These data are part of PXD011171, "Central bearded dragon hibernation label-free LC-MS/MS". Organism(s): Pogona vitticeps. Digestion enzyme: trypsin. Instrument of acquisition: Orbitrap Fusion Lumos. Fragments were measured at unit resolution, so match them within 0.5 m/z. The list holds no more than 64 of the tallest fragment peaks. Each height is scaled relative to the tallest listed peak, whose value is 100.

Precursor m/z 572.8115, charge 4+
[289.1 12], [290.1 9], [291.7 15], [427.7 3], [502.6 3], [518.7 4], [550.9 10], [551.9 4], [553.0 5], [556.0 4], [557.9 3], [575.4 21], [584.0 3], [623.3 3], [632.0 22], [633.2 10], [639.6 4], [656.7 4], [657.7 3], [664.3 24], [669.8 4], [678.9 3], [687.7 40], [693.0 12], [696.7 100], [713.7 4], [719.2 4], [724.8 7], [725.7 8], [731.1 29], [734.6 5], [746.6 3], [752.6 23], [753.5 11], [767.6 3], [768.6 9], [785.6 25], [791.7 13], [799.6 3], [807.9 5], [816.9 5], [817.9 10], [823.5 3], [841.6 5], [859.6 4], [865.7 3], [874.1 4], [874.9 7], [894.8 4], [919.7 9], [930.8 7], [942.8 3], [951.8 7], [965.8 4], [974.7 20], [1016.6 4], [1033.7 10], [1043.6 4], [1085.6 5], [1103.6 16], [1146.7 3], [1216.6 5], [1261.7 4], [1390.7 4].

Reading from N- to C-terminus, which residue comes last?
R = arginine.

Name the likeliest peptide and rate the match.
1) VNKSINEIEDLNQKIFDLR (near certain)

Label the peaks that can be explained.
b7 = 785.6 | y12²⁺ = 752.6 | y6 = 791.7 | y8 = 1033.7 | b7-NH3 = 768.6 | y7 = 919.7 | y15²⁺ = 930.8 | y14²⁺ = 874.1 | y11 = 1390.7 | y8-NH3 = 1016.6 | y10 = 1261.7 | b7-H2O = 767.6 | y9 = 1146.7

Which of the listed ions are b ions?
b7.

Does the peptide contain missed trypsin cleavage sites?
2 missed, following K3 and K14.